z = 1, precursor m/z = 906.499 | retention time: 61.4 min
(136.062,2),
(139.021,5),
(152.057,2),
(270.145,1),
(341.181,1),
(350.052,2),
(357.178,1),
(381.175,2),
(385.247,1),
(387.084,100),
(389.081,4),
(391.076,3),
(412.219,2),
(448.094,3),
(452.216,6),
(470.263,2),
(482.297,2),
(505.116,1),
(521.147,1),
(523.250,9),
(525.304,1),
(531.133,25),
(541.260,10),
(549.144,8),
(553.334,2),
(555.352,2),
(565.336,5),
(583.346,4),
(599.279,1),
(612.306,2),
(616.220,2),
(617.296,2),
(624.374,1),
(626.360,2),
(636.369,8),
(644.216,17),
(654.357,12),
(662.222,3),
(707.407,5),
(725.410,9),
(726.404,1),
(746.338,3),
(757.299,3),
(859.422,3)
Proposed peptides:
#1 TPASLLAAY 0.90
Modifications: none; Theoretical neutral mass: 905.4858 Da; Matched intensity: 10%; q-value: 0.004; From protein: Structure-specific endonuclease subunit MUS81 (MUS81, Q96NY9); Residues: 499-507; Precursor neutral mass: 905.492 Da; Residues the ladder does not order: T1-A3, A7-Y9
Interpreted peaks: 270.145 [b3], 357.178 [b4], 470.263 [b5], 583.346 [b6], 565.336 [b6-H2O], 636.369 [b7-H2O], 707.407 [b8-H2O], 555.352 [a6]

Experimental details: Sample species: Homo sapiens. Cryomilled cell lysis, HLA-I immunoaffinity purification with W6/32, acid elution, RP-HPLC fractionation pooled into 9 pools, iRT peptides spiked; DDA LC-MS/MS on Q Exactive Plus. Conditions of this sample: strain: C1R.B*35:01; material: B-lymphoblastoid cells; genotype: transfected with HLA-B*35:01; treatment: uninfected; extract: HLA class I peptides immunopurified with W6/32 antibody; fraction: pool 3. Protease treatment was omitted before the peptides were measured.